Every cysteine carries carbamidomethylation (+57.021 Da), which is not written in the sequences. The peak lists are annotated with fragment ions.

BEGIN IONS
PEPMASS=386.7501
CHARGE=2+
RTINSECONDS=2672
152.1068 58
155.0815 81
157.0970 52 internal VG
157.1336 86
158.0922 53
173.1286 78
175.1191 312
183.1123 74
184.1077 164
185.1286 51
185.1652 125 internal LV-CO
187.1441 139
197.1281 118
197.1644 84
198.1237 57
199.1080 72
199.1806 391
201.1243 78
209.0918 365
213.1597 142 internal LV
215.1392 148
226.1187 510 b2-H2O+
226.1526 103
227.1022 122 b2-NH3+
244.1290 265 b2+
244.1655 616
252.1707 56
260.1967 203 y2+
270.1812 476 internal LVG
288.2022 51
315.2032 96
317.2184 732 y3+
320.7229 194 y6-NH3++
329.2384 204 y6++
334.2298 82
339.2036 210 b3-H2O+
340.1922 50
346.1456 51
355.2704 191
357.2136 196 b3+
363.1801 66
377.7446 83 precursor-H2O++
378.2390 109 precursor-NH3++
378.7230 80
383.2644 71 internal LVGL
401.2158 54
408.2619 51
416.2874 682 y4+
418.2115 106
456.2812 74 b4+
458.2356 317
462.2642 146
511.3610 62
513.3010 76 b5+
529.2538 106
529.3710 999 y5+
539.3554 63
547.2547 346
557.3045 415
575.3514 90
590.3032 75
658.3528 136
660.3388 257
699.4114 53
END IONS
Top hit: DKLVGLK [near certain]
Modifications: none
Error: +0.3 ppm
Share of listed intensity explained: 47%
Bonds covered: 5 of 6
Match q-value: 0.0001
Precursor neutral mass: 771.486 Da

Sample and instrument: Organisms in this study: Alteromonas macleodii and Ruegeria pomeroyi DSS-3. Recorded for this sample: strain: DSS-3; material: cells; medium: acetate. The digest was prepared with trypsin. Instrument = Orbitrap Fusion.